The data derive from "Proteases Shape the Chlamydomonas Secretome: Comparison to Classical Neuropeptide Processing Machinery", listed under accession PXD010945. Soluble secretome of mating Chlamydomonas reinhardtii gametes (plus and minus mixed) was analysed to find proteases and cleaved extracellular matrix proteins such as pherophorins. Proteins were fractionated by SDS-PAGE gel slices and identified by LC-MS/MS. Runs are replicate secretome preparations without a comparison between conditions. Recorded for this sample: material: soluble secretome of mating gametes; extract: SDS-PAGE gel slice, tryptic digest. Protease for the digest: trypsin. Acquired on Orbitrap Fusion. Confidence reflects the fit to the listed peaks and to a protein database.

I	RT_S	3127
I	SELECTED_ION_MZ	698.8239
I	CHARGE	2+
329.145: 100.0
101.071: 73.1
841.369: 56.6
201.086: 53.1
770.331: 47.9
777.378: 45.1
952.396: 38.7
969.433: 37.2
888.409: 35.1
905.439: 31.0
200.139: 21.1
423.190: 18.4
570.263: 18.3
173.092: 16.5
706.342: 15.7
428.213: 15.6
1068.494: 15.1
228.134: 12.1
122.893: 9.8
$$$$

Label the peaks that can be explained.
  101.071 immonium Q
  173.092 a2
  200.139 QV-CO internal
  201.086 b2
  228.134 QV internal
  329.145 b3
  423.190 y3
  428.213 b4
  570.263 y4
  706.342 y6-CH4SO
  770.331 y6
  777.378 y7-CH4SO
  841.369 y7
  905.439 y8-CH4SO
  952.396 y8-NH3
  969.433 y8
  1068.494 y9

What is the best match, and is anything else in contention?
1) AEQVQAAEFM[+15.9949]EK, probability 99%

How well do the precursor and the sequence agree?
Theoretical m/z 698.8243; mass error -0.6 ppm.

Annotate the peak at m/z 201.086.
The m/z 201.086 peak is b2, meaning the first 2 residues (AE), charge 1+.

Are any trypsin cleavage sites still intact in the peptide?
None were missed.

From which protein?
Uncharacterized protein (CHLRE_13g579550v5, A8HTQ3), residues 222 to 233.